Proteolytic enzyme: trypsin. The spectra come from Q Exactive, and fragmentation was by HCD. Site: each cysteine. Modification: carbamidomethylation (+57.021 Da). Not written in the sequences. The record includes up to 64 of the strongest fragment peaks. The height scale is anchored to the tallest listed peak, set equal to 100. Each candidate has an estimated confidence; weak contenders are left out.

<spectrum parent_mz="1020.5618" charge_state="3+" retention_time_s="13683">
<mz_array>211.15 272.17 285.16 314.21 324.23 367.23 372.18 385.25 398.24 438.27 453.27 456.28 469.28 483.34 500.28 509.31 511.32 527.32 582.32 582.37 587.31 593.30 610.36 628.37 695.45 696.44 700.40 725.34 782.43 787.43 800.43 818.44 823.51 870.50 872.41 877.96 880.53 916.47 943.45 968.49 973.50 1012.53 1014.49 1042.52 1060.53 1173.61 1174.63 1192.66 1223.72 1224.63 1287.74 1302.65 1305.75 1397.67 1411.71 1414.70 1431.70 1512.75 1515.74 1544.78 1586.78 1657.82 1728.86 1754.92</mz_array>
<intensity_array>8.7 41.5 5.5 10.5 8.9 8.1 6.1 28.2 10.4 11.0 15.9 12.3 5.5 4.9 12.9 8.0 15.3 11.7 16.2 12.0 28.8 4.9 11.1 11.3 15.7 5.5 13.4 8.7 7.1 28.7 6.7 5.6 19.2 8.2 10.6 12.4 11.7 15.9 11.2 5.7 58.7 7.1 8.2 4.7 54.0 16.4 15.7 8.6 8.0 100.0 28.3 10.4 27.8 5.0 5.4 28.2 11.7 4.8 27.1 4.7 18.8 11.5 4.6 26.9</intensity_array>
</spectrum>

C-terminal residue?
Arginine (R).

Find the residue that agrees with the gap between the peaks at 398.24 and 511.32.
A difference of 113.08 is observed; it matches leucine or isoleucine (L/I), residue mass 113.08.

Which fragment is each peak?
y2 +PR = 272.17; y3 +L = 385.25; y4 +D = 500.28; y5 +S = 587.31; y6 +L = 700.40; y7 +S = 787.43; y8 +E = 916.47; y9 +G = 973.50; y10 +S = 1060.53; y11 +L = 1173.61; y12 +E = 1302.65; y13 +E = 1431.70; y14 +L = 1544.78; y16 +PL = 1754.92; y16 2+ = 877.96; b4 = 285.16; b5 +L = 398.24; b6 +L = 511.32; b8 +AL = 695.45; b9 +Q = 823.51; b10 +G = 880.53; b13 +PQS = 1192.66; b14 +I = 1305.75; y10-H2O = 1042.52; b14-H2O = 1287.74; internal-IPL = 324.23; internal-LEE = 372.18; internal-PLLE = 453.27; internal-PLLEE = 582.32

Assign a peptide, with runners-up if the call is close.
#1 AGGVLLALQGPQSIPLLEELSGESLSDLPR [confident, 99%]
Likely interfering peptide: SLLAAATWPLAAFGEFTSGK (2+), giving b3 = 314.21; b5 = 456.28; b6 = 527.32; b7 = 628.37; y8 = 872.41; y9 = 943.45; y10 = 1014.49; y12 = 1224.63